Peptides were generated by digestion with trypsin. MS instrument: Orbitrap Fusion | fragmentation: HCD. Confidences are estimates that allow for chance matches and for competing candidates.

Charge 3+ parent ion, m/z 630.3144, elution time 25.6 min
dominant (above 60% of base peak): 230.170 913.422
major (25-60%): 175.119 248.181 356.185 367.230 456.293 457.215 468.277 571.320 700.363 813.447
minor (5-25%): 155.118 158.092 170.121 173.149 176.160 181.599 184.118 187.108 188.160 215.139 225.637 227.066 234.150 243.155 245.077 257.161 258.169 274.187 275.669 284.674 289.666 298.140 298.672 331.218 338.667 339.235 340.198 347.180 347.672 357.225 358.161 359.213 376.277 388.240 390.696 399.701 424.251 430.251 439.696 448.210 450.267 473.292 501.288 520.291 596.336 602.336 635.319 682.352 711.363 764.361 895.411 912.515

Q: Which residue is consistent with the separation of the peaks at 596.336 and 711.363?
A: That is a gap of 115.027, so it matches aspartate (D) (residue mass 115.027).

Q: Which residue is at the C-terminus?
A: That is arginine (R).

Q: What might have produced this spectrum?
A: [+229.1629]-HTQDSDVIEDVM[+15.9949]VR, 99%

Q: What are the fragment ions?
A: 158.092 = y1-NH3 | 175.119 = y1 | 184.118 = b1++ | 225.637 = b2-H2O++ | 227.066 = internal-ED-H2O | 230.170 = intact tag | 245.077 = internal-ED | 257.161 = y2-NH3 | 274.187 = y2 | 289.666 = b3-H2O++ | 298.672 = b3++ | 339.235 = a1 | 347.180 = b4-H2O++ | 347.672 = b4-NH3++ | 356.185 = b4++ | 357.225 = y3-CH4SO | 358.161 = internal-IED | 367.230 = b1 | 390.696 = b5-H2O++ | 399.701 = b5++ | 448.210 = b6-H2O++ | 450.267 = b2-H2O | 456.293 = y4-CH4SO | 457.215 = b6++ | 468.277 = b2 | 520.291 = y4 | 571.320 = y5-CH4SO | 596.336 = b3 | 635.319 = y5 | 700.363 = y6-CH4SO | 711.363 = b4 | 764.361 = y6 | 813.447 = y7-CH4SO | 895.411 = b6-H2O | 912.515 = y8-CH4SO | 913.422 = b6

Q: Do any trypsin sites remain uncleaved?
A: Zero missed sites.

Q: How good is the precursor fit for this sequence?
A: Theoretical m/z = 630.3139, thus error = +0.8 ppm.

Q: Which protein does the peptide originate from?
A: Endonuclease domain containing 1 (Endod1, D3ZIP8), residues 238 to 251.